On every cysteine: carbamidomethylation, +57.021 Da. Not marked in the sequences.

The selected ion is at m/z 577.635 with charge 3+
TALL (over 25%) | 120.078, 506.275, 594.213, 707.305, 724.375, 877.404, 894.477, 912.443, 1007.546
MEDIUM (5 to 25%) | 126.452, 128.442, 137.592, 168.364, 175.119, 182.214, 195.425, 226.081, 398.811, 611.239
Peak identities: 175.12 = y1, 506.28 = y4, 724.38 = y6, 894.48 = y8, 611.24 = b5, 226.08 = b2-18, 594.21 = b5-17, 707.31 = b6-17, 877.40 = b8-17, 120.08 = immonium F
Plausible peptides: {"QDTEHLLGIFASMLR": "very likely"}
Cleavages seen: 5 of 14
Source protein: Beta-catenin-like protein 1 N-terminal domain-containing protein (SMACR_08676, A0A8S8ZMN8)
Residues: 453-467
Species: Sordaria macrospora

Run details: Taxonomy: Sordaria macrospora. Conditions of this sample: strain: R19027 (wild type); genotype: wild type; genome: PRJNA391581; material: mycelium; time: 7 days; medium: BMM liquid medium; method: trypsin digestion, pH 8. Digestion: trypsin.